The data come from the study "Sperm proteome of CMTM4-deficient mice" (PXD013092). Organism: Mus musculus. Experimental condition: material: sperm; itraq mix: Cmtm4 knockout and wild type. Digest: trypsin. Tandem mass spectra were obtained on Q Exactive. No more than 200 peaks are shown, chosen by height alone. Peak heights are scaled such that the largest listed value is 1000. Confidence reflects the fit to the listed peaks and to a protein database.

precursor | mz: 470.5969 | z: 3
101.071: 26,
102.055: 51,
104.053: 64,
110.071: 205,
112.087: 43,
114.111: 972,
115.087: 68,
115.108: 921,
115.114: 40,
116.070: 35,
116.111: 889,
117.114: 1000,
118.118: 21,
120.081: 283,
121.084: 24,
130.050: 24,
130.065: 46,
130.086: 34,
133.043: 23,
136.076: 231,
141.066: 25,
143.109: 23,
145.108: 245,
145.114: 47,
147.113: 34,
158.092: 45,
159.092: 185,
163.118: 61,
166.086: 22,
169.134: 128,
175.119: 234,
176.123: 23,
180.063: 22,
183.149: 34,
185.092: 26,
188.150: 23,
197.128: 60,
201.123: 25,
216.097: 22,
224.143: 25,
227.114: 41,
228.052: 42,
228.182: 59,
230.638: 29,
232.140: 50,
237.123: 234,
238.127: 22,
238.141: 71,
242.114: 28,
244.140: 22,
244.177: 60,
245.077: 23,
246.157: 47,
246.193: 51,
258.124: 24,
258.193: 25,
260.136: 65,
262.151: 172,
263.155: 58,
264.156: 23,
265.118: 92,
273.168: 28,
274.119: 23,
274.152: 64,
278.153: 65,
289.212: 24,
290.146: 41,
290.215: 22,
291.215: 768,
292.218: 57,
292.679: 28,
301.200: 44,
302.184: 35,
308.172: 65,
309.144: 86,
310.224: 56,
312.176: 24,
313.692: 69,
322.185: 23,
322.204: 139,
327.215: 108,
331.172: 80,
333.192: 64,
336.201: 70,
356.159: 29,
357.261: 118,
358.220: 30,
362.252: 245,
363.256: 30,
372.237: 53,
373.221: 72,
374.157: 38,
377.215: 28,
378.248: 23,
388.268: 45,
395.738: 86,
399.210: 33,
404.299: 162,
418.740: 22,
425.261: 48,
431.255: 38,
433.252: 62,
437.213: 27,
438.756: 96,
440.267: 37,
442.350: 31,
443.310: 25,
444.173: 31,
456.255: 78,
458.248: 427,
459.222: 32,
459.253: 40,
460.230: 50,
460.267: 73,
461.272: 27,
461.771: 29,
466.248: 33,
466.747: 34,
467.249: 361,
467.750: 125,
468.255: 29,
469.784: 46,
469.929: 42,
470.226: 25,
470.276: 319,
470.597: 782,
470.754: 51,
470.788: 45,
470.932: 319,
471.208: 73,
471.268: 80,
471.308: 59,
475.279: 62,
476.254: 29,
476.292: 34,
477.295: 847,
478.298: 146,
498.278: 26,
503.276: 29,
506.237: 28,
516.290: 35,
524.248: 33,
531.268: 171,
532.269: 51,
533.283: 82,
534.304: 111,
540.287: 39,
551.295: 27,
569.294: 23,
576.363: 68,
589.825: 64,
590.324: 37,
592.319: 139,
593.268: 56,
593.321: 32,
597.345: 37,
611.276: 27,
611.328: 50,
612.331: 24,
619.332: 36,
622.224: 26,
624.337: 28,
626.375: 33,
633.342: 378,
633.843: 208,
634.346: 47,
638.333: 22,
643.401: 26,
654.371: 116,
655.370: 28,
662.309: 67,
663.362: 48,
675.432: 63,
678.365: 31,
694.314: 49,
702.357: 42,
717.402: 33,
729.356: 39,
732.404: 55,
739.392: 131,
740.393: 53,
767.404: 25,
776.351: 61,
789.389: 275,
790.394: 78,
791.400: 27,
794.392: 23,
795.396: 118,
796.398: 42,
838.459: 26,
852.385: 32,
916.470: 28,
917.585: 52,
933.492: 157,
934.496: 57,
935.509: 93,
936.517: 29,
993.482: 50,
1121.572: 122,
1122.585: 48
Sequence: [iTRAQ4plex]-SSRPVFDWK[iTRAQ4plex]
Probability: 99%
Could also be: nothing close
Modified residues: an iTRAQ 4-plex tag on the N-terminus and an iTRAQ 4-plex tag on K9
Formula: C60[13C]6H100N16[15N]2O16
Precursor error: -1.3 ppm
Explained intensity: 52%
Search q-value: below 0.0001
From protein: Glutaryl-CoA dehydrogenase, mitochondrial (Gcdh, Q60759)
Organism: Mus musculus
Precursor neutral mass: 1408.769 Da
Order not shown by the fragments: S2-R3
Annotated peaks: 291.215 is y1 +K[iTRAQ4plex]; 477.295 is y2 +W; 592.319 is y3 +D; 739.392 is y4 +F; 838.459 is y5 +V; 935.509 is y6 +P; 589.825 is y8²⁺ +SR; 232.140 is b1 +[iTRAQ4plex]-S; 475.279 is b3 +SR; 238.141 is b3²⁺; 336.201 is b5²⁺ +PV; 933.492 is b7 +FD; 467.249 is b7²⁺; 460.267 is y2-NH3; 230.638 is y2-NH3²⁺; 458.248 is b3-NH3; 278.153 is b4-NH3²⁺; 654.371 is b5-NH3; 916.470 is b7-NH3; 470.597 is parent³⁺; 459.222 is int(PVFD); 112.087 is immonium R-NH3; 120.081 is immonium F; 159.092 is immonium W; 145.108 is cleaved tag; 114.111 is reporter; 115.108 is reporter; 115.114 is reporter; 116.111 is reporter; 117.114 is reporter; 118.118 is reporter iso1; 121.084 is immonium F iso1; 292.218 is y1 iso1; 459.253 is b3-NH3 iso1; 461.272 is y2-NH3 iso1; 467.750 is b7²⁺ iso1; 468.255 is b7²⁺ iso2; 470.932 is parent³⁺ iso1; 471.268 is parent³⁺ iso2; 478.298 is y2 iso1; 590.324 is y8²⁺ iso1; 593.321 is y3 iso1; 655.370 is b5-NH3 iso1; 740.393 is y4 iso1; 934.496 is b7 iso1; 936.517 is y6 iso1